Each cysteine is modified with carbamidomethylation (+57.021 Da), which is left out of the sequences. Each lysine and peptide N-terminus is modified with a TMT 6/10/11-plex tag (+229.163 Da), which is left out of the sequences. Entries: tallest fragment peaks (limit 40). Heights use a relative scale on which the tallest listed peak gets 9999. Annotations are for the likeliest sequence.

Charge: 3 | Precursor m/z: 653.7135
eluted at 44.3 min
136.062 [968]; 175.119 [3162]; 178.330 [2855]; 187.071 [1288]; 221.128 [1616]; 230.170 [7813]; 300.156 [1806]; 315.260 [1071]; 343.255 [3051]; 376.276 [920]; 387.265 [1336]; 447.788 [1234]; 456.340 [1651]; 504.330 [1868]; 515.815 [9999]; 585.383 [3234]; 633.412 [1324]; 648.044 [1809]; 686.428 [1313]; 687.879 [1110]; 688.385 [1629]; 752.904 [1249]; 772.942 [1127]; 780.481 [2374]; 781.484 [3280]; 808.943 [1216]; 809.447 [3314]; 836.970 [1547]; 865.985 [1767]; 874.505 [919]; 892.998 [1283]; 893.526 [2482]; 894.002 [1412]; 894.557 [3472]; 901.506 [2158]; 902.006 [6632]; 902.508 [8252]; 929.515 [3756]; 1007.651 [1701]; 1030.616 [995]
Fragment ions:
175.119 y(1)
387.265 y(4)++
1030.616 y(7)
515.815 y(7)++
687.879 y(10)++
808.943 y(12)++
343.255 b(1)
456.340 b(2)
585.383 b(3)
686.428 b(4)
929.515 b(6)
892.998 b(12)++
315.260 a(1)
648.044 precursor-NH3+++
230.170 cleaved tag
688.385 y(10)++ M+1
Proposed peptide: LLETQDGAEKQLR (secure, 99%)
PTMs: only the fixed ones; Theoretical neutral mass: 1958.1202 Da; Mass error: -0.8 ppm; Intensity explained: 44%; Bond coverage: 7 of 12; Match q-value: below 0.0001; Observed mass: 1958.119 Da; Stretches of unproven order: Q5-D6, G7-E9, K10-L12

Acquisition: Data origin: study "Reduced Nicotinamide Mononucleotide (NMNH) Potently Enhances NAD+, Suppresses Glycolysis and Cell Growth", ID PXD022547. Material from Homo sapiens was analysed. The sample: material: cultured cells. Digested with trypsin. Acquisition: HCD on Orbitrap Fusion Lumos.